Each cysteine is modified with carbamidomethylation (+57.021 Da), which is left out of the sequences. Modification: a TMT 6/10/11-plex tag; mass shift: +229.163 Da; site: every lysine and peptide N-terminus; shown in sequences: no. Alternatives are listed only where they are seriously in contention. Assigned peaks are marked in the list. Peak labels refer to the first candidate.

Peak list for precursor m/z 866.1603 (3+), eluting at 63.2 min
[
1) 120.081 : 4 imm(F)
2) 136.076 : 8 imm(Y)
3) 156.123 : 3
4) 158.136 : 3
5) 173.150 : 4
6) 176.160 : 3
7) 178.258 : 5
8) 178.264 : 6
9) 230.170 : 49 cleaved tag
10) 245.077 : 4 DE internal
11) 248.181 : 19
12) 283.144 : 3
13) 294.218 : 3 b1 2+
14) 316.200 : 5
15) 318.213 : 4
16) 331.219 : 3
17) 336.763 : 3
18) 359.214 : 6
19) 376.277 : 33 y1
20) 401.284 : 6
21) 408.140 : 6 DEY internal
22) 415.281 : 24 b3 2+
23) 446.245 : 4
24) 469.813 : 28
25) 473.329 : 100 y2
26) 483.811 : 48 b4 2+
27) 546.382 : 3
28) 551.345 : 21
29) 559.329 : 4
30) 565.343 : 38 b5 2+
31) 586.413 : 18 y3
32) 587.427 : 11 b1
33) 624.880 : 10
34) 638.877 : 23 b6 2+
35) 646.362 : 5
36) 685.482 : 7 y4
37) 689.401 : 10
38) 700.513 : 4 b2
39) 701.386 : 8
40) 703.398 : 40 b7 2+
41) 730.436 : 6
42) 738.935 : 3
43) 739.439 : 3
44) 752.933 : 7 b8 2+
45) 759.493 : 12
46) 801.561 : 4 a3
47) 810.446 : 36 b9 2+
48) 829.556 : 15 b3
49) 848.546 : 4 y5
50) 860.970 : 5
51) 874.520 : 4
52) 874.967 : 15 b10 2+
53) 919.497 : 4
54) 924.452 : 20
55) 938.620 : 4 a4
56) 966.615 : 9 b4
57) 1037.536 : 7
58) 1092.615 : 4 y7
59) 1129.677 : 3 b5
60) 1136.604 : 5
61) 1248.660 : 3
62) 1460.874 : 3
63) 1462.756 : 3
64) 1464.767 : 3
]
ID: KIEHYFEVDEYVLPK
Probability: 99%
Modifications: only the fixed ones; Error: +1.3 ppm; Intensity explained: 68%; Protein: PZP, alpha-2-macroglobulin like (LOC100761806, A0A8C2MXY6); Protein positions: 209-223; Precursor neutral mass: 2595.459 Da; Order not fixed by the main ion series: none

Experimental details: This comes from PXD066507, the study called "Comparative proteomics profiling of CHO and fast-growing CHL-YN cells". organism=Cricetulus griseus. The sample: tmt channels: CHO-K1-IgG cells, CHL-YN-IgG cells, lung tissue (triplicates); fraction: 12. Proteolysis: trypsin. The measurements used Orbitrap Fusion Lumos as the mass spectrometer and HCD for fragmentation.